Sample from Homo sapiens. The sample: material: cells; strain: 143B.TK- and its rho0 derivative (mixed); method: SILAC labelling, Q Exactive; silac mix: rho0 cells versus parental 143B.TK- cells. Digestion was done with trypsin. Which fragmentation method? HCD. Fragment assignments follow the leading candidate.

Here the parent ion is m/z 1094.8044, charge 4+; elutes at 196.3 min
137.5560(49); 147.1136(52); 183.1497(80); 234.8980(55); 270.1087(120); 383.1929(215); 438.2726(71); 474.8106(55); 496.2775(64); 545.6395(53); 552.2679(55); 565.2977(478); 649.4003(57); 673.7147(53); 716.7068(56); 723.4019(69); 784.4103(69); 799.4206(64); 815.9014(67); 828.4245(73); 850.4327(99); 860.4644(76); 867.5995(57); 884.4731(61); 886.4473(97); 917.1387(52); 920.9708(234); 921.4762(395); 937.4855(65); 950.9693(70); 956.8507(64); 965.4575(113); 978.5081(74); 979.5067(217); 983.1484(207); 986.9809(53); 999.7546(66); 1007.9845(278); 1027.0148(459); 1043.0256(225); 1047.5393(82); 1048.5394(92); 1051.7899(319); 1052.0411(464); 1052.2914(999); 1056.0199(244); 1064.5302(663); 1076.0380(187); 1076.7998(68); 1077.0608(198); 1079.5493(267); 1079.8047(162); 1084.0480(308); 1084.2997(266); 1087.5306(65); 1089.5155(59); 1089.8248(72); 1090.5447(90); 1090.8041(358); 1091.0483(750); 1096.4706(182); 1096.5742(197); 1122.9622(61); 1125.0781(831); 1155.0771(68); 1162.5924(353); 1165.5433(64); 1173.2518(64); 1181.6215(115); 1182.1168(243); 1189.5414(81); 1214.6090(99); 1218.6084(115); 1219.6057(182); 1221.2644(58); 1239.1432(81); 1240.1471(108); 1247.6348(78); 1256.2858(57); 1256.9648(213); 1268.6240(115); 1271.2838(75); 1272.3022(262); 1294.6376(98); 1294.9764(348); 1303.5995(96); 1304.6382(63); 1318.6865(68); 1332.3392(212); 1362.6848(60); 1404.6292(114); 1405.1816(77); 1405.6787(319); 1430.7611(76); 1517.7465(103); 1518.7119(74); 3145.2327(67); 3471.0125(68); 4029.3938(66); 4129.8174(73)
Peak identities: 147.11 y_1 | 270.11 b_2 | 383.19 b_3 | 438.27 int PILN | 496.28 b_4 | 565.30 y_5 | 723.40 b_6 | 784.41 b_13++ | 815.90 y_15++ | 850.43 y_8 | 860.46 b_7 | 920.97 y_17++ | 921.48 y_17++ 13C | 950.97 b_16++ | 965.46 y_9 | 978.51 y_18++ | 1007.98 b_17++ | 1027.01 y_19++ | 1051.79 y_38++++ | 1052.04 y_38++++ 13C | 1052.29 y_38++++ 13C2 | 1056.02 b_18-NH3++ | 1064.53 b_18++ | 1090.54 prec-NH3++++ | 1090.80 prec-NH3++++ 13C | 1091.05 prec-NH3++++ 13C2 | 1125.08 y_21++ | 1162.59 b_20++ | 1181.62 y_22++ | 1182.12 y_22++ 13C | 1189.54 y_11 | 1218.61 y_33+++ | 1256.29 y_34+++ | 1268.62 b_22++ | 1271.28 b_34+++ | 1303.60 y_12 | 1404.63 y_13 | 1405.18 y_26++ | 1430.76 b_12 | 1517.75 y_14
Top hit: [Carbamyl]-EPILNIHDLTQIHSDMNLPVPDPILLTNSHDGLDGPTYK
Assignment confidence: 99%
Alternatives: none
PTMs: carbamylation on the N-terminus
Precursor mass error: +2.1 ppm
Explained intensity: 58%
Protein match: Proteasome activator complex subunit 3 (PSME3, P61289)
Residues: 47-85
Species: Homo sapiens
Observed mass: 4375.188 Da
Residues the ladder does not order: D8-I12, S14-M16, P19-V20, P23-I24, S29-H30, G32-D34, G35-Y38